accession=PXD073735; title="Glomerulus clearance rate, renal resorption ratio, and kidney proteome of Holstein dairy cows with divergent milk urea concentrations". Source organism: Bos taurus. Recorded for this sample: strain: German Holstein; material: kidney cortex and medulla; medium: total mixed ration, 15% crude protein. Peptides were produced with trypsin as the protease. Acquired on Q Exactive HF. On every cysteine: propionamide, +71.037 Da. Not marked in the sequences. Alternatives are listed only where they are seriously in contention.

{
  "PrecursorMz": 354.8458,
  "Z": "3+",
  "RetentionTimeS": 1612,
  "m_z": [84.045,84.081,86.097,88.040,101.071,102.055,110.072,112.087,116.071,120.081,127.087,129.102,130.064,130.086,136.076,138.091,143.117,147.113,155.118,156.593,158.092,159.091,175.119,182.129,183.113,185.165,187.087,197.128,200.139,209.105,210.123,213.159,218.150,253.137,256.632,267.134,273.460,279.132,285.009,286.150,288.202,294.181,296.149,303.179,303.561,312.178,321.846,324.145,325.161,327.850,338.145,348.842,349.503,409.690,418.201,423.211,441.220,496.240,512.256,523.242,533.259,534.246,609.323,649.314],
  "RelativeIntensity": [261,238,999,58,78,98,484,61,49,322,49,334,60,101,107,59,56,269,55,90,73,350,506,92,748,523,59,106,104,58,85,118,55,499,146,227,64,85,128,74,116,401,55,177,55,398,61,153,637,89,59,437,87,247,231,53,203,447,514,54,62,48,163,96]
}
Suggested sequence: QVWHAEHR
Posterior probability: 0.99
Modifications: none
Formula: C47H67N17O12
Calculated mass: 1061.5155 Da
Error: +0.1 ppm
Intensity explained: 43%
Observed mass: 1061.516 Da
Cleavage: one end was not made by the enzyme
Residues the ladder does not order: Q1-V2
What each peak is:
325.161,y5 2+
512.256,y4
175.119,y1
110.072,imm. H
348.842,p-H2O 3+
312.178,y2
159.091,imm. W
84.045,imm. E-H2O
409.690,y6-NH3 2+
418.201,y6 2+
267.134,b4-H2O 2+
441.220,y3
256.632,y4 2+
200.139,a2
102.055,imm. E
649.314,y5
156.593,y2 2+
210.123,b2-H2O
101.071,a1
158.092,y1-NH3
533.259,b4-H2O
112.087,imm. R-NH3
338.145,internal HAE
423.211,y3-H2O
534.246,b4-NH3